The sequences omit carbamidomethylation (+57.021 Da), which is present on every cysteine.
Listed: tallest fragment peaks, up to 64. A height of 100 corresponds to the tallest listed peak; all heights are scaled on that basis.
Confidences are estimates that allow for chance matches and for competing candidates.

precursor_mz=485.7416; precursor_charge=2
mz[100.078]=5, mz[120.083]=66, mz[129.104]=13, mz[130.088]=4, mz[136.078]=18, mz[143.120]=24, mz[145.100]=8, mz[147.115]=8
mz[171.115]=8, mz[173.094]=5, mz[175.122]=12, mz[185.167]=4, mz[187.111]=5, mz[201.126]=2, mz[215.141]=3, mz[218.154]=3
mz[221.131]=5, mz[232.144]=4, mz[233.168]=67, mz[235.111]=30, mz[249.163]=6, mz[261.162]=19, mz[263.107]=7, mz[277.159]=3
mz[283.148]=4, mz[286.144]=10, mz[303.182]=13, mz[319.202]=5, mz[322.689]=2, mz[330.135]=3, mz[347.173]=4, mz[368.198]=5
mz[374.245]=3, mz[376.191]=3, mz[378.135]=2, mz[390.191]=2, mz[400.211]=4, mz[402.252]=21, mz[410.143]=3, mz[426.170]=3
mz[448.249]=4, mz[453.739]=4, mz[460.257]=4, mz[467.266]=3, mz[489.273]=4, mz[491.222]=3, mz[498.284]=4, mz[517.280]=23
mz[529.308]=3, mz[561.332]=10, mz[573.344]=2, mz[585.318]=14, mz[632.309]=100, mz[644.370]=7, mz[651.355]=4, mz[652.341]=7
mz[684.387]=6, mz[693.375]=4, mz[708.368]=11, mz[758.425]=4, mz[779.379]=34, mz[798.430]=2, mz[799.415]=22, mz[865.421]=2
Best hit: DFM(ox)LETAK
Probability: 0.90
Precursor mass error: +21.5 ppm
Intensity explained: 26%
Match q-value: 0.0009
Ion assignments:
| m/z | ion |
|---|---|
| 120.08 | Imm-F |
| 235.11 | a2 |
| 129.10 | y1-H2O |
| 708.37 | y6 |
| 561.33 | y5 |
| 147.12 | y1 |
| 644.37 | y6-CH4SO |
| 263.11 | b2 |
| 319.20 | y3 |
| 448.25 | y4 |
| 130.09 | y1-NH3 |
| 453.74 | p-CH4SO^2+ |
| 410.14 | b3 |
| 218.15 | y2 |
| 491.22 | internal-M(ox)LET |
| 201.13 | y2-NH3 |

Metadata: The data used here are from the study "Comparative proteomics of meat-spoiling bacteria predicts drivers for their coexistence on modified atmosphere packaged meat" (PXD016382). Conditions of this sample: material: bacterial cells; medium: meat simulation medium; time: exponential growth phase. Enzyme: trypsin. Fragment spectra were generated by HCD and measured on Q Exactive HF-X.